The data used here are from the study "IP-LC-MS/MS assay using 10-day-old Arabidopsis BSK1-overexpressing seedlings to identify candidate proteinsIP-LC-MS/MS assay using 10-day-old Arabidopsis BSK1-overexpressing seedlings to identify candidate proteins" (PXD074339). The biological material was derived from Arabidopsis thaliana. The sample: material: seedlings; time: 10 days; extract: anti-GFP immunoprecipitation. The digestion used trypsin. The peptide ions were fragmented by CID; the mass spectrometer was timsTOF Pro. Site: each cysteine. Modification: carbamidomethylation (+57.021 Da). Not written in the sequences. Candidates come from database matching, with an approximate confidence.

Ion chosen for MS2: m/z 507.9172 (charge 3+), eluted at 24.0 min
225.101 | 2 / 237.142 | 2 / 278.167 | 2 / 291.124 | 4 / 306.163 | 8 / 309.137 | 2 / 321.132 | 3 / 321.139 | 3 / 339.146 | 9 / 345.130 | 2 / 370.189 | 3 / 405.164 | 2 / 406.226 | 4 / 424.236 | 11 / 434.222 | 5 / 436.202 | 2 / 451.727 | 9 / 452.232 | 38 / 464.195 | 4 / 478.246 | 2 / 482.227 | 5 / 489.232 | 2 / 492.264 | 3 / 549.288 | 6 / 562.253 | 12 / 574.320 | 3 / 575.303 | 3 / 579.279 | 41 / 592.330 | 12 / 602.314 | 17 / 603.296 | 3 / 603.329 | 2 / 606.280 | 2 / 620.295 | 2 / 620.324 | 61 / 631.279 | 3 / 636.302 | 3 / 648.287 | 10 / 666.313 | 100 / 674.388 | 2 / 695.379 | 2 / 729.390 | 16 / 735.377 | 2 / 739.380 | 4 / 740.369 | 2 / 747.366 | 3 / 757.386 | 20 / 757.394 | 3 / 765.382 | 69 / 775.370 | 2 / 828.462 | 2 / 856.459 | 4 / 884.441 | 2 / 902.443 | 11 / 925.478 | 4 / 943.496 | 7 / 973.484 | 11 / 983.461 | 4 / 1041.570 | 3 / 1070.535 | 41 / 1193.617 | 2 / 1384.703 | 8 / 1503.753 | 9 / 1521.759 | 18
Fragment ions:
482.227: y_3
579.279: y_4
666.313: y_5
765.382: y_6
902.443: y_7
451.727: y_7^2+
973.484: y_8
1070.535: y_9
1384.703: y_12
225.101: b_2
339.146: b_3
452.232: b_4
549.288: b_5
620.324: b_6
757.386: b_7
856.459: b_8
943.496: b_9
562.253: y_4-NH3
747.366: y_6-H2O
884.441: y_7-H2O
321.132: b_3-H2O
434.222: b_4-H2O
602.314: b_6-H2O
603.296: b_6-NH3
739.380: b_7-H2O
370.189: b_7-H2O^2+
925.478: b_9-H2O
424.236: a_4
592.330: a_6
729.390: a_7
828.462: a_8
1521.759: precursor
306.163: int(PAH)
345.130: int(SPC)
405.164: int(PCF)
492.264: int(PAHVS)
Top hit: HSNIPAHVSPCFR - 99%
Bonds covered: 10 of 12; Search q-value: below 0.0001; Residues the ladder does not order: C11-R13